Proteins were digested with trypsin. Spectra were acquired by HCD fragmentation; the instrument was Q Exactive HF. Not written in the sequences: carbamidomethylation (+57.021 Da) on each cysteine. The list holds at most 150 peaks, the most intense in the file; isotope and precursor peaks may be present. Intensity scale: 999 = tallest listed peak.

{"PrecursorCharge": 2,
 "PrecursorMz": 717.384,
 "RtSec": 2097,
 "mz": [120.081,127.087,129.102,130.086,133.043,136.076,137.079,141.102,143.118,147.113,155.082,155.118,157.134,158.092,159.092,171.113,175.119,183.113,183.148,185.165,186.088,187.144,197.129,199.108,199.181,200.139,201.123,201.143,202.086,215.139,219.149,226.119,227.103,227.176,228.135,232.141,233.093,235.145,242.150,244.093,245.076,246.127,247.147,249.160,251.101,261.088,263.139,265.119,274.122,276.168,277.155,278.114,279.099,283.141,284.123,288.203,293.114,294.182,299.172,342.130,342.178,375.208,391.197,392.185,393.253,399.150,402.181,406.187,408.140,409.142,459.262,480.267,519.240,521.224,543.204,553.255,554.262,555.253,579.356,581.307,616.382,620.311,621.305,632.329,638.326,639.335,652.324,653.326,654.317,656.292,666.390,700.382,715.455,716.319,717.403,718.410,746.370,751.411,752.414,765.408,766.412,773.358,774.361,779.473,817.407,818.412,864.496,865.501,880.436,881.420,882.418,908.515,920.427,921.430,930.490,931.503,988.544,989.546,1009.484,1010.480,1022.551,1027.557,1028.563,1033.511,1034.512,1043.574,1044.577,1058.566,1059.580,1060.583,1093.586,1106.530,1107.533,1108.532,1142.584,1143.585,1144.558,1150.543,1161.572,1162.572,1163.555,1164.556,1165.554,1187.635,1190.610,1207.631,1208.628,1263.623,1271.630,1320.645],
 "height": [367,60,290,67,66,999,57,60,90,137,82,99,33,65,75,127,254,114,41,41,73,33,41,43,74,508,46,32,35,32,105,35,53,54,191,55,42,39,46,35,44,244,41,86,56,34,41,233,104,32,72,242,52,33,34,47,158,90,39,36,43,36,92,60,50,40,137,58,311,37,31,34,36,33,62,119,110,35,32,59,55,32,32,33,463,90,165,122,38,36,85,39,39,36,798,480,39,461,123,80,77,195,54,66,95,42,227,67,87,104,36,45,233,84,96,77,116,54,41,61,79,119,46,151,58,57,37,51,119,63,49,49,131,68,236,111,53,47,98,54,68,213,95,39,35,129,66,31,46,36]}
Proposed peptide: YNILLANIQEDK - 50%; YNLLLANIQEDK - 50%
Ion assignments for the first candidate: y1 147.11 | y4 519.24 | y5 632.33 | y6 746.37 | y7 817.41 | y8 930.49 | b2 278.11 | b3 391.20 | y1-H2O 129.10 | y1-NH3 130.09 | b2-NH3 261.09 | imm(Y) 136.08 | imm(Y) 13C 137.08 | y7 13C 818.41